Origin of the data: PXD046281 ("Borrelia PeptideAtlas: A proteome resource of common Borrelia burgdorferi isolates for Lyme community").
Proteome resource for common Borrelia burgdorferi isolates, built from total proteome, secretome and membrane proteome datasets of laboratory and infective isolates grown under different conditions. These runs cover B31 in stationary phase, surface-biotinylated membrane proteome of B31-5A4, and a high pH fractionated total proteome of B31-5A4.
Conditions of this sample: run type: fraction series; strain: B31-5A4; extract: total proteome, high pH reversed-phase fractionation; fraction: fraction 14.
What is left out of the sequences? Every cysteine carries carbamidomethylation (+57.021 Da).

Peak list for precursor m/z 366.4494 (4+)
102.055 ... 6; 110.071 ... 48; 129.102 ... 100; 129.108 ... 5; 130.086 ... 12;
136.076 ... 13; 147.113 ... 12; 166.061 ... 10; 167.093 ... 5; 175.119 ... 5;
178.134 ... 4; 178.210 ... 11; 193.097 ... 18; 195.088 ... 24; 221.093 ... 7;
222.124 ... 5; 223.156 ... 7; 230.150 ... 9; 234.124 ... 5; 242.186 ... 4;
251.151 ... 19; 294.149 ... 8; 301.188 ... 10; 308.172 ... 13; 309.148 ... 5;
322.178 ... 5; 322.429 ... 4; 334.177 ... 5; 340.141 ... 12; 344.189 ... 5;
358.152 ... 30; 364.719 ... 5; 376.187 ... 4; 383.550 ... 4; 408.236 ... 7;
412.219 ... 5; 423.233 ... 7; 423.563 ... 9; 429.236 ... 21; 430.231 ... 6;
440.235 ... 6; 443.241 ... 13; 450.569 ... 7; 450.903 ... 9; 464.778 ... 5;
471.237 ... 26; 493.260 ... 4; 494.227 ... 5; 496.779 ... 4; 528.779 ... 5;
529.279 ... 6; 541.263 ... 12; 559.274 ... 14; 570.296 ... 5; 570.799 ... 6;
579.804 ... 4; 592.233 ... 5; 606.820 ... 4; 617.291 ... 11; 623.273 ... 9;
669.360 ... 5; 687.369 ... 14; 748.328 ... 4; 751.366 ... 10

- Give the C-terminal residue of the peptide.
  K = lysine.

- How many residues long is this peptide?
  Its length is 12 residues.

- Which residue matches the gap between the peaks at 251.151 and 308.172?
  The spacing of 57.021 matches glycine (G), whose residue mass is 57.021.

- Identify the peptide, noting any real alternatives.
    LHGYLKKEEAM(ox)K - 99%

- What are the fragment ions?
  imm. E (102.055) | imm. H (110.071) | y1-H2O+ (129.102) | y1-NH3+ (130.086) | imm. Y (136.076) | y1+ (147.113) | a2+ (223.156) | y2-CH4SO+ (230.150) | b2+ (251.151) | y2+ (294.149) | y3-CH4SO+ (301.188) | b3+ (308.172) | internal GYL (334.177) | y6-CH4SO++ (344.189) | internal HGY (358.152) | y6++ (376.187) | y7-CH4SO++ (408.236) | y4-CH4SO+ (430.231) | y7++ (440.235) | a4+ (443.241) | y11+++ (450.569) | y11+++ M+1 (450.903) | y8-CH4SO++ (464.778) | b4+ (471.237) | y4+ (494.227) | y8++ (496.779) | y5-CH4SO+ (559.274) | y10++ (606.820) | y5+ (623.273) | y6-CH4SO+ (687.369) | y6+ (751.366)

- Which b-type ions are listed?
  b2, b3 and b4.

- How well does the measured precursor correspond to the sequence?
  That is an error of +2.4 ppm, since the calculated m/z is 366.4485.